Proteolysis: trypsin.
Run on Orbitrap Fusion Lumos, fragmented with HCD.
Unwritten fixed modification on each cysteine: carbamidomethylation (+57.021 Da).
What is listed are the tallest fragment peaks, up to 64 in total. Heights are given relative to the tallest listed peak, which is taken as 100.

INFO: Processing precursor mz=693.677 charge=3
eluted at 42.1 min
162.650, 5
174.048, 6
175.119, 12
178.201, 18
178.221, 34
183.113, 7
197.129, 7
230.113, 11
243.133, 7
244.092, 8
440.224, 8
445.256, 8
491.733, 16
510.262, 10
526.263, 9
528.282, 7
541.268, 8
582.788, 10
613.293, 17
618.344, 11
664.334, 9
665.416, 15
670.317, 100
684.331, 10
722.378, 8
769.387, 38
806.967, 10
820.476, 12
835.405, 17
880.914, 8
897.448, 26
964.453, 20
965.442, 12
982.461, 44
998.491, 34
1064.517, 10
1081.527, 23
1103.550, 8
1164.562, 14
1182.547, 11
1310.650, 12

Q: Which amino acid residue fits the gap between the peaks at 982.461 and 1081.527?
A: The step is 99.066; valine (V) has residue mass 99.068 and matches it.

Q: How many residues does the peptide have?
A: Length: 19 residues.

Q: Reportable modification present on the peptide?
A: Modifications to report: none.

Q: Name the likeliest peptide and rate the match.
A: ELERPGGNEVTQVGSTSYR
Match confidence: confident, 99%

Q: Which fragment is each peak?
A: {"y1 +R": 175.119, "y4 +TSY": 526.263, "y5 +S": 613.293, "y6 +G": 670.317, "y7 +V": 769.387, "y8 +Q": 897.448, "y9 +T": 998.491, "b2 +EL": 243.133, "b4 +ER": 528.282, "b9": 982.461, "b9(2+)": 491.733, "b10 +V": 1081.527, "b10(2+)": 541.268, "y8-H2O(2+)": 440.224, "b4-H2O": 510.262, "b8-H2O": 835.405, "b9-H2O": 964.453, "b9-NH3": 965.442, "b11-H2O": 1164.562, "b11-H2O(2+)": 582.788, "TQ internal": 230.113, "NE internal": 244.092}